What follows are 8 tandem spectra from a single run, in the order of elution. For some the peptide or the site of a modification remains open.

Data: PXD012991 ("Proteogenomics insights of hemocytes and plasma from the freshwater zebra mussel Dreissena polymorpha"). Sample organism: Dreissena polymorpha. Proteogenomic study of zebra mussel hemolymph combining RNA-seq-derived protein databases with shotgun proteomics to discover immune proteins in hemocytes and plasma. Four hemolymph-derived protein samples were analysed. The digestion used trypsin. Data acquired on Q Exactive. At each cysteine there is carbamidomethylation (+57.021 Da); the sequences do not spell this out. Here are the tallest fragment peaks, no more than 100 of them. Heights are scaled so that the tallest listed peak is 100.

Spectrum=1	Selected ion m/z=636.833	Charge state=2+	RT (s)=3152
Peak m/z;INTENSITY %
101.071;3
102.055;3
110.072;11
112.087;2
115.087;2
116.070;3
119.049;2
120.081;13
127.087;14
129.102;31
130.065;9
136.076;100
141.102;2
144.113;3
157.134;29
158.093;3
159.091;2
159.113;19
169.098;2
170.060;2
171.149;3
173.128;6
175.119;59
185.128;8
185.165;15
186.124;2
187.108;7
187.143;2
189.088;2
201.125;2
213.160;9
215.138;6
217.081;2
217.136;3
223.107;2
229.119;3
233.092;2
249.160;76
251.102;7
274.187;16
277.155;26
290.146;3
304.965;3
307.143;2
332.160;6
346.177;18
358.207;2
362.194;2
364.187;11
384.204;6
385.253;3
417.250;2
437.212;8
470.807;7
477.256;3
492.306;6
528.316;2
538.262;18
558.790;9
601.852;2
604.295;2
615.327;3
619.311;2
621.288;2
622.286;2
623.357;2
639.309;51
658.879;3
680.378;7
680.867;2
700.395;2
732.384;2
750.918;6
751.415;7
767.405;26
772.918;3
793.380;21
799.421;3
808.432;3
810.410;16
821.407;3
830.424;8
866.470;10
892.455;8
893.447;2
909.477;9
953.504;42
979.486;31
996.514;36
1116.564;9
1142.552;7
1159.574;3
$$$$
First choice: IYSVK[+43.0058]TTFDR
Assignment confidence: probable, 90%
Source protein: Ig-like domain-containing protein (DPMN_123810, A0A9D4GV61) | Measured neutral mass: 1271.651 Da
Annotated peaks: 112.087 immonium R-NH3, 120.081 immonium F, 136.076 immonium Y, 158.093 y1-NH3, 159.113 int(SV-CO), 169.098 int(SV-H2O), 175.119 y1, 187.108 int(SV), 223.107 int(YS-CO), 233.092 int(YS-H2O), 249.160 a2, 251.102 int(YS), 277.155 b2, 290.146 y2, 346.177 b3-H2O, 358.207 int(SVK[+43.0058]), 364.187 b3, 437.212 y3, 538.262 y4, 622.286 y5-NH3, 639.309 y5, 793.380 y6-NH3, 810.410 y6, 892.455 y7-NH3, 909.477 y7, 979.486 y8-NH3, 996.514 y8, 1142.552 y9-NH3, 1159.574 y9

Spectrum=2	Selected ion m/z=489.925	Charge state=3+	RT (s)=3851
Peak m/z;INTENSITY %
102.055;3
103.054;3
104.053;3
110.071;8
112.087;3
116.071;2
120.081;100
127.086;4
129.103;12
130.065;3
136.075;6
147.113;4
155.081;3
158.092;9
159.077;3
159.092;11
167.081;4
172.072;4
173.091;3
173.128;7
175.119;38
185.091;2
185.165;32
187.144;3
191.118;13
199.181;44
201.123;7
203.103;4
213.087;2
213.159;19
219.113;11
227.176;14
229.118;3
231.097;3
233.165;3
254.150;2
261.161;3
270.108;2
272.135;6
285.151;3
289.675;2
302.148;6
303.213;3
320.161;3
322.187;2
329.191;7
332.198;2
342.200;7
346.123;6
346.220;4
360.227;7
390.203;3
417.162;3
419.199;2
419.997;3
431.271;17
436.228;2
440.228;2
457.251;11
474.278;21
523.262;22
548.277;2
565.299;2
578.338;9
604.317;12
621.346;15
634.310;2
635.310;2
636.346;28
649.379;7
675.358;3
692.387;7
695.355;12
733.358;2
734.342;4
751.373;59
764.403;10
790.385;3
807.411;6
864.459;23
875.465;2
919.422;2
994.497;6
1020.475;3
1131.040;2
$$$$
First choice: VLFATEDAFQK[+43.0058]R
Assignment confidence: probable, 90%
Source protein: Uncharacterized protein (DPMN_013757, A0A9D4S3Y4) | Measured neutral mass: 1466.753 Da
Annotated peaks: 102.055 immonium E, 112.087 immonium R-NH3, 120.081 immonium F, 155.081 int(AT-H2O), 158.092 y1-NH3, 173.091 int(AT), 175.119 y1, 185.165 a2, 191.118 int(FA-CO), 203.103 int(TE-CO), 213.087 int(TE-H2O), 213.159 b2, 219.113 int(FA), 231.097 int(TE), 233.165 int(LF-CO), 261.161 int(LF), 302.148 int(FAT-H2O), 320.161 int(FAT), 329.191 y2-NH3, 332.198 int(LFA), 346.123 int(TED), 346.220 y2, 360.227 b3, 417.162 int(ATED), 431.271 b4, 457.251 y3-NH3, 474.278 y3, 604.317 y4-NH3, 621.346 y4, 675.358 y5-NH3, 692.387 y5, 790.385 y6-NH3, 807.411 y6, 919.422 y7-NH3, 994.497 b9, 1020.475 y8-NH3

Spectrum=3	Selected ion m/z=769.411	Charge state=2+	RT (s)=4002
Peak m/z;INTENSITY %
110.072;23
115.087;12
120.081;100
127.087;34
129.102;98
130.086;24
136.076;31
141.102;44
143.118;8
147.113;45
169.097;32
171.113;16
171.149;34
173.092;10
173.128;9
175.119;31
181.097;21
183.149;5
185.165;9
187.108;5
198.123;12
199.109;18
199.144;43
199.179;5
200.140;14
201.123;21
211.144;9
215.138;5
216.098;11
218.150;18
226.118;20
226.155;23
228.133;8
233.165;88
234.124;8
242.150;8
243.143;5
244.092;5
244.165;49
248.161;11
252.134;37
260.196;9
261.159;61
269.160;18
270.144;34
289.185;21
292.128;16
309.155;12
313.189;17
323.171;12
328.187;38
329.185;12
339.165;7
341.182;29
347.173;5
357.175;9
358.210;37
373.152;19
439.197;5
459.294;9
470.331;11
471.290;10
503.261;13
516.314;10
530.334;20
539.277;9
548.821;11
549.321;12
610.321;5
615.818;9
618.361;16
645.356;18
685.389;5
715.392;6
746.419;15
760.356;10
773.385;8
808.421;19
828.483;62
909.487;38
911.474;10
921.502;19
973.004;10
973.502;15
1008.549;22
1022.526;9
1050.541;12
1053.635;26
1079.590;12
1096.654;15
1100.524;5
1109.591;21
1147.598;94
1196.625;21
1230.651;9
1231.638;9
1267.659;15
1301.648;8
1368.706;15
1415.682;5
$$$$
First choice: APTASTVYQFINPK as its M+1 isotope
Assignment confidence: confident, 99%
Source protein: C2 domain-containing protein (DPMN_004836, A0A9D4MSB7) | Measured neutral mass: 1536.807 Da (M+1 peak)
Annotated peaks: 120.081 immonium F, 129.102 y1-H2O, 130.086 y1-NH3, 136.076 immonium Y, 141.102 a2, 147.113 y1, 169.097 b2, 226.155 y2-H2O, 242.150 a3, 244.165 y2, 252.134 b3-H2O, 270.144 b3, 313.189 a4, 323.171 b4-H2O, 341.182 b4, 357.175 int(PTAS), 358.210 y3, 439.197 int(YQF), 471.290 y4, 503.261 int(QFIN), 610.321 b7-H2O, 618.361 y5, 746.419 y6, 773.385 b8-H2O, 909.487 y7, 1008.549 y8, 1109.591 y9, 1196.625 y10, 1267.659 y11, 1368.706 y12

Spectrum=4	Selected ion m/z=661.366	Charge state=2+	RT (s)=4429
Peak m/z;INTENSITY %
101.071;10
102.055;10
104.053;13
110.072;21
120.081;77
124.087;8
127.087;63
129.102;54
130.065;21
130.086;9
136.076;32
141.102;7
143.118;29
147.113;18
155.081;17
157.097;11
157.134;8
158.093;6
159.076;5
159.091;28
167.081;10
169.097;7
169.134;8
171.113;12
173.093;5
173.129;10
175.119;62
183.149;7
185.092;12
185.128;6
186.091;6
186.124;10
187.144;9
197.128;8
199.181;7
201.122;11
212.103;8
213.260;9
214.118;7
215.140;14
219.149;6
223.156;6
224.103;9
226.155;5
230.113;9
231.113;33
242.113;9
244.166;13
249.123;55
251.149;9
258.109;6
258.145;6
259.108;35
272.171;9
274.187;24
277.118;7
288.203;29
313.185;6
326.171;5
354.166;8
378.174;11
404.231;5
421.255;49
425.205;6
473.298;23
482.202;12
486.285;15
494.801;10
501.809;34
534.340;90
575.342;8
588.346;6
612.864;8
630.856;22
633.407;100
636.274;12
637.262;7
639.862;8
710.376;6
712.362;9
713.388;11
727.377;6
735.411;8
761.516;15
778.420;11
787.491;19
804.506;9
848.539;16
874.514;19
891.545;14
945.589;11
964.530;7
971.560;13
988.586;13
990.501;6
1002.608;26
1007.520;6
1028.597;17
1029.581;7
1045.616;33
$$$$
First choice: EFGPSK[+43.0058]VLFVR
Assignment confidence: probable, 90%
Measured neutral mass: 1320.717 Da
Annotated peaks: 102.055 a1, 120.081 immonium F, 127.087 int(GP-CO), 155.081 int(GP), 157.097 int(PS-CO), 158.093 y1-NH3, 167.081 int(PS-H2O), 175.119 y1, 185.092 int(PS), 224.103 int(GPS-H2O), 242.113 int(GPS), 249.123 a2, 259.108 b2-H2O, 274.187 y2, 277.118 b2, 404.231 y3-NH3, 421.255 y3, 486.285 y8-NH3(2+), 494.801 y8(2+), 534.340 y4, 633.407 y5, 804.506 y6, 874.514 y7-NH3, 891.545 y7, 971.560 y8-NH3, 988.586 y8, 1028.597 y9-NH3, 1045.616 y9

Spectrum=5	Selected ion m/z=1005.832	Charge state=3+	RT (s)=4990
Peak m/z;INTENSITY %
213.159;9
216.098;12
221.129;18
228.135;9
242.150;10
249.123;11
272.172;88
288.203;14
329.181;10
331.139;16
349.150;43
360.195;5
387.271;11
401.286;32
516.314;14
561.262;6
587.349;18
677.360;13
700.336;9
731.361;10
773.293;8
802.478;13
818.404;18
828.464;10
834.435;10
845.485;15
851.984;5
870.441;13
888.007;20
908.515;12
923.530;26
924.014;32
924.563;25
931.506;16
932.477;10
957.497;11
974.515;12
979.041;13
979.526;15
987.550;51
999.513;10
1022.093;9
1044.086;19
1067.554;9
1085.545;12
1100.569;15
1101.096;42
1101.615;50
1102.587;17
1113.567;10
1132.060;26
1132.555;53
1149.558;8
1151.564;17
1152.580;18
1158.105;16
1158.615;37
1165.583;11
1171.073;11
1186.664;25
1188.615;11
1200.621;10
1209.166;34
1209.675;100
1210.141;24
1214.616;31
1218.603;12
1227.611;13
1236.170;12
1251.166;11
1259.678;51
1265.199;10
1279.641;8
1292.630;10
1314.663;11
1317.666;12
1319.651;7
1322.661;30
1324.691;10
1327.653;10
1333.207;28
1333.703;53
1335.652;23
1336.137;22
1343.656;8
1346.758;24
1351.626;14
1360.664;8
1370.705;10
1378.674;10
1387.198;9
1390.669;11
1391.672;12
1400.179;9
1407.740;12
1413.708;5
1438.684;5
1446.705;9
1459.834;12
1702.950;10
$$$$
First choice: no peptide assigned
Measured neutral mass: 3014.474 Da

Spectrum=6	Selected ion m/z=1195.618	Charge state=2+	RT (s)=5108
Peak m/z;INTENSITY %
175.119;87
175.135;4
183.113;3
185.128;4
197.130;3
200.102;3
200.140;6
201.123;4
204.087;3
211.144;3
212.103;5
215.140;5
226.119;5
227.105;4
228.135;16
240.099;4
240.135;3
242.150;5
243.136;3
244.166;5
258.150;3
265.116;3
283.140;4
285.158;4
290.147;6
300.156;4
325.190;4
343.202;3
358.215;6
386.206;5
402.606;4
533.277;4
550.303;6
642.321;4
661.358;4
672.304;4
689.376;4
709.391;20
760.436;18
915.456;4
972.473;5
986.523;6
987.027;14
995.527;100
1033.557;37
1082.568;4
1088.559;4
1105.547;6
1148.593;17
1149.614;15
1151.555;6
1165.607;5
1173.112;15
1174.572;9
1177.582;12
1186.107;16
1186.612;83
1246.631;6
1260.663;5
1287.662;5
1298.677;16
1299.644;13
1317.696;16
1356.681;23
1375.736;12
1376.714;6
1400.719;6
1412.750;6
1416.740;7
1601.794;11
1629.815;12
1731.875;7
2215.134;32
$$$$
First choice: NLGDQLTTELRDCLPIFLDR as its M+1 isotope
Assignment confidence: confident, 99%
Source protein: Uncharacterized protein (DPMN_021263, A0A9D4NNU3) | Measured neutral mass: 2389.221 Da (M+1 peak)
Annotated peaks: 175.119 y1, 197.130 int(LT-H2O), 200.140 a2, 211.144 int(LP), 215.140 int(LT), 228.135 b2, 242.150 int(QL), 243.136 int(EL), 285.158 b3, 290.147 y2, 325.190 int(QLT-H2O), 343.202 int(QLT), 358.215 int(PIF), 386.206 y3-NH3, 533.277 y4-NH3, 550.303 y4, 709.391 y11(2+), 760.436 y6, 972.473 b9, 986.523 y16-H2O(2+), 987.027 y16-NH3(2+), 995.527 y16(2+), 1033.557 y8, 1148.593 y9, 1186.107 p-H2O(2+), 1186.612 p-NH3(2+), 1287.662 y10-NH3, 1356.681 b12, 1400.719 y11-NH3, 1629.815 b14, 1731.875 y14-NH3, 2215.134 b19

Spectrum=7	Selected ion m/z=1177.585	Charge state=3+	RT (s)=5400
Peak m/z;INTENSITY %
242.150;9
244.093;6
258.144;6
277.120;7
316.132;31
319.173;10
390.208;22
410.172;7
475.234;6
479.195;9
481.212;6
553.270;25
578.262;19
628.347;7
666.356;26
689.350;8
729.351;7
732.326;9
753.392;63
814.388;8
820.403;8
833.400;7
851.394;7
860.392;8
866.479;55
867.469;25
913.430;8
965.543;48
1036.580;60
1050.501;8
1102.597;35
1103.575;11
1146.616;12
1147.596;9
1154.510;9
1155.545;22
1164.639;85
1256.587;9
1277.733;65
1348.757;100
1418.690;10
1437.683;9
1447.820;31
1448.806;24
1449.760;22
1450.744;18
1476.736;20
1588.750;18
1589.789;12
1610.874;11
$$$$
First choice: ERM[+15.9949]AMIMFETFN[+0.9840]VPAFYVGIQAVLSLYASGR as its M+2 isotope
Assignment confidence: possible, 55%
Also possible: ERMAMIM[+15.9949]FETFNVPAFYVGIQAVLSLYASGR as its M+3 isotope (unlikely, 15%); ERMAM[+15.9949]IMFETFNVPAFYVGIQAVLSLYASGR as its M+3 isotope (unlikely, 10%); ERM[+15.9949]AMIMFETFNVPAFYVGIQAVLSLYASGR as its M+3 isotope (unlikely, 5%)
Source protein: Actin (DPMN_178974, A0A9D4EGA0) | Measured neutral mass: 3529.733 Da (M+2 peak)
Annotated peaks (best match): 242.150 int(IQ), 277.120 int(FE), 319.173 y3, 390.208 y4, 553.270 y5, 578.262 b9(2+), 666.356 y6, 753.392 y7, 866.479 y8, 965.543 y9, 1036.580 y10, 1146.616 y11-H2O, 1147.596 y11-NH3, 1164.639 y11, 1277.733 y12

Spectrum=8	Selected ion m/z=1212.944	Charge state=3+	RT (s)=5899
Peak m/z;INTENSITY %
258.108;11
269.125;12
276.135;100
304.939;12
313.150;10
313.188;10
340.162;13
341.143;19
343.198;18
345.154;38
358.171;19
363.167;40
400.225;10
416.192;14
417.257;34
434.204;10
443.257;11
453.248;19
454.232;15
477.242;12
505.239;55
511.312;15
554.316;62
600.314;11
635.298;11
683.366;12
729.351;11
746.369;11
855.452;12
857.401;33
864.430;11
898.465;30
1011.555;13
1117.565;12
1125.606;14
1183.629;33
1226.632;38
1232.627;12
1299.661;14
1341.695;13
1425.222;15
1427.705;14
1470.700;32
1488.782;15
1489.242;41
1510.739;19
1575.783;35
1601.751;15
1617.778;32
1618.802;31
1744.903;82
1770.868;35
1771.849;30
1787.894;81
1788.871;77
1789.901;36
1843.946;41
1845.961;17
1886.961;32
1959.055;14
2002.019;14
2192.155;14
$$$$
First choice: FQSAAIGALQEASEAYLVGLFEDTNLCAIHAK[+43.0058]R
Assignment confidence: probable, 90%
Source protein: Histone H3 (DPMN_026461, A0A9D4LTF8) | Measured neutral mass: 3635.810 Da
Annotated peaks: 258.108 int(QE), 276.135 b2, 313.188 int(ALQ), 343.198 int(SAAI), 345.154 b3-H2O, 358.171 int(QSAA), 363.167 b3, 400.225 y3-NH3, 416.192 b4-H2O, 417.257 y3, 434.204 b4, 477.242 a5, 505.239 b5, 554.316 y4, 600.314 b6-H2O, 729.351 b8-NH3, 746.369 b8, 898.465 y7, 1011.555 y8, 1117.565 y19(2+), 1125.606 y9, 1226.632 y10, 1341.695 y11, 1470.700 y12, 1601.751 b30-H2O(2+), 1617.778 y13, 1770.868 y15-NH3, 1787.894 y15, 1886.961 y16, 2002.019 b20-H2O